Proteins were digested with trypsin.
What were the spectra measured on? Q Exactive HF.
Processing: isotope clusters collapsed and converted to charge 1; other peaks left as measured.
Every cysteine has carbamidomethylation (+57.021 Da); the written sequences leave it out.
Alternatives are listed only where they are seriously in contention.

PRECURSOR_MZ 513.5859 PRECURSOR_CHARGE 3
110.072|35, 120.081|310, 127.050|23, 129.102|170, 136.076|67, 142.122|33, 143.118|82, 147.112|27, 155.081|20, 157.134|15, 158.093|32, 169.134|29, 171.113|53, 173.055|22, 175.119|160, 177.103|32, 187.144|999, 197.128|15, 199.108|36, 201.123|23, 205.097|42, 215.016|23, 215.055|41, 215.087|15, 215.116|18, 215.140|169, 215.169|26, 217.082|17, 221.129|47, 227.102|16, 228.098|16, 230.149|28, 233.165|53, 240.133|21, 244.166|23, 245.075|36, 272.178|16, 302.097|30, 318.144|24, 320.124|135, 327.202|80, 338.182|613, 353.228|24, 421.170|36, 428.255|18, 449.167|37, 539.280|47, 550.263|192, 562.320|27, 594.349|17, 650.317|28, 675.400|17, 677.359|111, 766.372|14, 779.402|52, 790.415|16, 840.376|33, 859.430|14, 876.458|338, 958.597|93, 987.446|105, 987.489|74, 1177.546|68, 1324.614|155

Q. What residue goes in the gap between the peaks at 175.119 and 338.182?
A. The residue mass of tyrosine (Y) is 163.063, which matches the gap of 163.063.

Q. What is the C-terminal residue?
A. The residue is arginine (R).

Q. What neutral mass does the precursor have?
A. Using (m/z − 1.00728) × 3, the mass is 1537.736 Da.

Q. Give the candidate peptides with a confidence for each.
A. TLFGDEPTKPDYR [near certain]

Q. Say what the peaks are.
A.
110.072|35 unassigned, 120.081|310 imm(F), 127.050|23 unassigned, 129.102|170 unassigned, 136.076|67 imm(Y), 142.122|33 unassigned, 143.118|82 unassigned, 147.112|27 unassigned, 155.081|20 unassigned, 157.134|15 unassigned, 158.093|32 y1-NH3, 169.134|29 unassigned, 171.113|53 internal-PT-CO, 173.055|22 internal-GD, 175.119|160 y1, 177.103|32 internal-FG-CO, 187.144|999 a2, 197.128|15 b2-H2O, 199.108|36 internal-PT, 201.123|23 unassigned, 205.097|42 internal-FG, 215.016|23 unassigned, 215.055|41 unassigned, 215.087|15 unassigned, 215.116|18 unassigned, 215.140|169 b2, 215.169|26 unassigned, 217.082|17 internal-DE-CO, 221.129|47 unassigned, 227.102|16 internal-EP, 228.098|16 unassigned, 230.149|28 internal-TK, 233.165|53 unassigned, 240.133|21 unassigned, 244.166|23 unassigned, 245.075|36 internal-DE, 272.178|16 unassigned, 302.097|30 internal-GDE, 318.144|24 unassigned, 320.124|135 internal-FGD, 327.202|80 internal-PTK, 338.182|613 y2, 353.228|24 unassigned, 421.170|36 unassigned, 428.255|18 unassigned, 449.167|37 internal-FGDE, 539.280|47 internal-PTKPD, 550.263|192 y4, 562.320|27 unassigned, 594.349|17 unassigned, 650.317|28 unassigned, 675.400|17 unassigned, 677.359|111 unassigned, 766.372|14 unassigned, 779.402|52 y6, 790.415|16 unassigned, 840.376|33 unassigned, 859.430|14 y7-NH3, 876.458|338 y7, 958.597|93 unassigned, 987.446|105 unassigned, 987.489|74 y8-H2O, 1177.546|68 y10, 1324.614|155 y11

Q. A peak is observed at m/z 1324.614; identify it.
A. The peak at m/z 1324.614 is assigned to y11, which represents the last 11 residues (FGDEPTKPDYR), charge 1+.

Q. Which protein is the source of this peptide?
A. Glutathione reductase (LOC100834653, I1H9E5), residues 404 to 416.